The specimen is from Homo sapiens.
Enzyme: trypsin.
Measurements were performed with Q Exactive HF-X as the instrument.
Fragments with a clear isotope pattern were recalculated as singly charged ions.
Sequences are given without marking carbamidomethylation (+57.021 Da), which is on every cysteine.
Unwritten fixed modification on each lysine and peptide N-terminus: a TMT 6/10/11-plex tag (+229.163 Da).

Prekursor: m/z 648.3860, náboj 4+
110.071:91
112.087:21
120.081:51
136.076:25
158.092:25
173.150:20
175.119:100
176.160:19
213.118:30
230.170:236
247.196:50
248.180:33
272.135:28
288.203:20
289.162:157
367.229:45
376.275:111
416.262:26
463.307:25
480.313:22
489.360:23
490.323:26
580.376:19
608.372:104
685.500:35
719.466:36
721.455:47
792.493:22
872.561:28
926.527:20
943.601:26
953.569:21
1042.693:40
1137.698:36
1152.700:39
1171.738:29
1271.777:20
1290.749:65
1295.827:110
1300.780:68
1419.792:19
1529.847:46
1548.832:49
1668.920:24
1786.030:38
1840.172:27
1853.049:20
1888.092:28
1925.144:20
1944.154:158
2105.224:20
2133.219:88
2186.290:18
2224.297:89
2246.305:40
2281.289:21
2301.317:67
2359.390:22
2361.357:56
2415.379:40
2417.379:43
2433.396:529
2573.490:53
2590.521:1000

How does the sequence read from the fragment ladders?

From precursor m/z 648.3860 and charge 4+, the neutral mass comes to 2589.515 Da.

From the C-terminus, the y series, with water plus one proton (19.018) as its origin:
y1 175.119: +156.101 = R
y? 1042.693: +867.574 = a gap (residues unknown)
y? 1171.738: +129.045 = E
y? 1300.780: +129.042 = E
y? 1529.847: +229.067 = a gap, perhaps D + N
y? 2224.297: +694.450 = a gap (residues unknown)
Interval from the last y ion to the full peptide (MH+): 366.23 = H with the terminal +229.16

The b ions, taken from the N-terminus, build up from a proton (1.007):
b1 367.229: +366.222 = H with the terminal +229.16
b2 480.313: +113.084 = L/I
b3 608.372: +128.059 = Q
b4 721.455: +113.083 = L/I
b5 792.493: +71.038 = A
b? 1290.749: +498.256 = a gap (residues unknown)
b? 1419.792: +129.043 = E
b? 1548.832: +129.040 = E
b? 2133.219: +584.387 = a gap (residues unknown)
b? 2246.305: +113.086 = L/I
b? 2359.390: +113.085 = L/I
MH+ less water exceeds the last b ion by 213.12, corresponding to a gap, perhaps G + R, or N + V

Between the cleavages of b 792.493 and y 1529.847, by the precursor mass: 269.19 = a gap, perhaps L/I + R
Between the cleavages of b 2359.390 and y 175.119, by the precursor mass: 57.02 = G

Sequence with mass gaps: HLQLA<269.19><229.067>EE<584.387>LLGR. Read L as L or I.

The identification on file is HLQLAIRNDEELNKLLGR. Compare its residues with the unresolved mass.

269.19 Da is IR, whose residues add up to 269.185.
229.067 Da is ND, whose residues add up to 229.070.
584.387 Da is LNK(tmt), whose residues add up to 584.385.
Whole peptide: calculated 2589.512 Da, measured 2589.515.

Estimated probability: 0.99
Fragment matches: 110.07 immonium H | 112.09 immonium R-17 | 158.09 y1-17 | 175.12 y1 | 230.17 whole tag | 367.23 b1 | 480.31 b2 | 580.38 a3 | 608.37 b3 | 721.46 b4 | 792.49 b5 | 926.53 y14-18^2 | 1042.69 y7 | 1171.74 y8 | 1290.75 b9 | 1300.78 y9 | 1419.79 b10 | 1529.85 y11 | 1548.83 b11 | 1668.92 y12-17 | 1853.05 y14-17 | 2105.22 a14 | 2133.22 b14 | 2224.30 y17 | 2246.31 b15 | 2359.39 b16 | 2590.52 precursor